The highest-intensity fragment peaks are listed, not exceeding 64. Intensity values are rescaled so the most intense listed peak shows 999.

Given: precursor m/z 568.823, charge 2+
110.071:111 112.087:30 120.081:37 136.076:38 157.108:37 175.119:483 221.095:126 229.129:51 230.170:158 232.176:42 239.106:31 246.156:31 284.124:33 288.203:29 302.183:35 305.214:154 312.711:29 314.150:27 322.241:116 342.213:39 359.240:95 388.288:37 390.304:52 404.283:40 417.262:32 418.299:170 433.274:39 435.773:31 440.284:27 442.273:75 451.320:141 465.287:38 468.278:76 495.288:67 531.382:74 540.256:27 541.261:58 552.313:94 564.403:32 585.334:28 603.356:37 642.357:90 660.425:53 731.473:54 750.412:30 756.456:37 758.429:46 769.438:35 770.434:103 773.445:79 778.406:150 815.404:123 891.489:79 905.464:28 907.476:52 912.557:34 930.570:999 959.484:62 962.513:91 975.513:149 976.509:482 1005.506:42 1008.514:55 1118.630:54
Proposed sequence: (tmtpro)-W(kyn)GPELAR - 0.90
Molecular formula: C45[13C]7H82N12[15N]2O14 | Calculated mass: 1135.6310 Da | Share of listed intensity explained: 26% | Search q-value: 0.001 | Observed mass: 1135.631 Da | Residues whose order the peaks leave open: P3-E4
Fragment matches: imm R-NH3 at 112.09, y1-H2O at 157.11, y1 at 175.12, y2-NH3 at 229.13, y2 at 246.16, internal GPE at 284.12, tag ion at 305.21, y3-NH3 at 342.21, y3 at 359.24, b1 at 495.29, b2 at 552.31, y5 at 585.33, y6 at 642.36, a4 at 750.41, b4 at 778.41, b5 at 891.49

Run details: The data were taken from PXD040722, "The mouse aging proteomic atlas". The sample was taken from Mus musculus. The sample: strain: C57BL/6J; genotype: wild type; mixed in run: ages 6, 15, 24 and 30 months. The protease used was trypsin. The measurements were made on Orbitrap Fusion Lumos.